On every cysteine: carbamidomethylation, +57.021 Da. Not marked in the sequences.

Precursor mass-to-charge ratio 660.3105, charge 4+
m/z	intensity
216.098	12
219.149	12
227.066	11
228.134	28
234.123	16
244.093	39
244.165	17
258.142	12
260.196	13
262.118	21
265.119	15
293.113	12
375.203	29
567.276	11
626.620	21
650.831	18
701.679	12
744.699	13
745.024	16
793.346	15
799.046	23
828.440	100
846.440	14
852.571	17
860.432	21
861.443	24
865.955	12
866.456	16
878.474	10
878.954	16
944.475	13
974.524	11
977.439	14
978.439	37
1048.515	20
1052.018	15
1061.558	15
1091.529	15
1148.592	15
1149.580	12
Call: DQYESQMANNRHEIELLYEQK
P(correct): 0.90
Calculated mass: 2637.2129 Da
Intensity explained: 23%
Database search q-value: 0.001
Source protein: Lamin (PSYICH_LOCUS3194, A0A9P0CK42)
Precursor neutral mass: 2637.213 Da
Stretches of unproven order: D1-Q2, S5-Q6, A8-L17, Y18-K21
What each peak is:
216.098	12	a2
219.149	12	?
227.066	11	b2-NH3
228.134	28	?
234.123	16	?
244.093	39	b2
244.165	17	?
258.142	12	y2-NH3
260.196	13	?
262.118	21	?
265.119	15	?
293.113	12	?
375.203	29	?
567.276	11	y4
626.620	21	?
650.831	18	?
701.679	12	y17^3
744.699	13	y18^3
745.024	16	?
793.346	15	?
799.046	23	y19^3
828.440	100	?
846.440	14	?
852.571	17	?
860.432	21	?
861.443	24	?
865.955	12	?
866.456	16	?
878.474	10	?
878.954	16	y14^2
944.475	13	y15^2
974.524	11	?
977.439	14	?
978.439	37	?
1048.515	20	?
1052.018	15	y17^2
1061.558	15	?
1091.529	15	?
1148.592	15	?
1149.580	12	?

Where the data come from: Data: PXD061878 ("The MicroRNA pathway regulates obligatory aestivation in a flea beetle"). The sample material stems from Psylliodes chrysocephalus. Sample conditions: material: whole body, adult females (pool of 4). The digest was prepared with trypsin. Peptides were fragmented with HCD and the spectra were recorded on Q Exactive.